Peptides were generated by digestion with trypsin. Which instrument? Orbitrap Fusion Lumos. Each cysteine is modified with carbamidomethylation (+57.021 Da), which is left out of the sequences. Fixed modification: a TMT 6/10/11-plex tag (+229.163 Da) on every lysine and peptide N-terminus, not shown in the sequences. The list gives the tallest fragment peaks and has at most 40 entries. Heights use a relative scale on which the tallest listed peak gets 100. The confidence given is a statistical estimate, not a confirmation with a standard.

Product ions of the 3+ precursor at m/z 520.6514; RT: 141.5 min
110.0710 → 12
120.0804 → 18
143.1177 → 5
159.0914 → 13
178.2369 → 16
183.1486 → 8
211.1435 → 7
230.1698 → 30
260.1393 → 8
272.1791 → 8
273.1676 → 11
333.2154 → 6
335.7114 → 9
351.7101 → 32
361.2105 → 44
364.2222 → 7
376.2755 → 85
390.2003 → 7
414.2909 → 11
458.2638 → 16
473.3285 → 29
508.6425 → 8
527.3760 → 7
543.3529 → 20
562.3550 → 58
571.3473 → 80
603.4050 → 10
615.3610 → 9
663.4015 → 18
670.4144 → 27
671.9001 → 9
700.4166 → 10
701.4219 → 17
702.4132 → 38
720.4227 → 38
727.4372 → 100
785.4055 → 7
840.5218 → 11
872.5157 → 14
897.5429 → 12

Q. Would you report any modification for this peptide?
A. No reportable modification.

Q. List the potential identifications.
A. MPIVGLGTWK
Probability: 99%

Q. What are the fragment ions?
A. b5 (727.4372), y1 (376.2755), b3 (571.3473), y2 (562.3550), b1 (361.2105), y4-H2O (702.4132), y4 (720.4227), y4-H2O(2+) (351.7101), whole tag (230.1698), b4 (670.4144), a3 (543.3529), y3 (663.4015), b2 (458.2638), y6-H2O (872.5157), Imm-W (159.0914), b7 (897.5429), b6 (840.5218), y2-NH3(2+) (273.1676), PI-CO internal (183.1486), PI internal (211.1435), a1 (333.2154)

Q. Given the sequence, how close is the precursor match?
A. The calculated m/z is 520.6510, so the error is +0.8 ppm.

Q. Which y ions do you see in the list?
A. y1, y2, y3 and y4.

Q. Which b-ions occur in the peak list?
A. b1, b2, b3, b4, b5, b6 and b7.